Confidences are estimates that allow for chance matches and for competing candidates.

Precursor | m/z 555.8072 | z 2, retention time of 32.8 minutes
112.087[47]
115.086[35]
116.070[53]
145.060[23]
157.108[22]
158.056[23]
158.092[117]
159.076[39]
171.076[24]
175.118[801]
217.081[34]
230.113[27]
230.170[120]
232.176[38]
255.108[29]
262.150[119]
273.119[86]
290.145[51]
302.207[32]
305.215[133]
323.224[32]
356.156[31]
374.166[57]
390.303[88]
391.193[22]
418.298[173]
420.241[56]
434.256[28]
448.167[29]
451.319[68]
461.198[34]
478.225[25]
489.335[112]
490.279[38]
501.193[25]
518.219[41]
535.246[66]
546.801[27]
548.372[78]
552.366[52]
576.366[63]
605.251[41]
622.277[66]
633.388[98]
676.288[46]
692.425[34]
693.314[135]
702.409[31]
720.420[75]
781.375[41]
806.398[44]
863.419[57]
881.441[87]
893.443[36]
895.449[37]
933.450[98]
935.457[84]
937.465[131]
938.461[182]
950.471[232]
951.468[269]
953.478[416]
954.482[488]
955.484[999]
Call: (+304.21)-LASGSTDR (0.99)
Molecular formula: C39[13C]7H80N12[15N]2O17; Monoisotopic mass: 1109.6001 Da; Precursor mass error: -0.3 ppm; Share of listed intensity explained: 38%; Cleavages seen: 7 of 7; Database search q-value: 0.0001; Source protein: Ribosome biogenesis protein WDR12 (Wdr12, Q9JJA4); Residues: 312-319
Peaks accounted for:
112.087,imm. R-NH3
157.108,y1-H2O
158.092,y1-NH3
175.118,y1
273.119,y2-NH3
290.145,y2
305.215,tag ion
374.166,y3-NH3
390.303,a1
391.193,y3
418.298,b1
461.198,y4-NH3
478.225,y4
489.335,b2
518.219,y5-NH3
535.246,y5
546.801,precursor-H2O^2+
548.372,a3
576.366,b3
605.251,y6-NH3
622.277,y6
633.388,b4
676.288,y7-NH3
692.425,a5
693.314,y7
702.409,b5-H2O
720.420,b5

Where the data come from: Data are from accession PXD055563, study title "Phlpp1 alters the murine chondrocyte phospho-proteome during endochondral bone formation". The analysed material came from Mus musculus. Experimental condition: material: chondrocytes; extract: total protein (unenriched); fraction: 12. The proteins had been digested by trypsin. Instrument of acquisition: Orbitrap Fusion Lumos.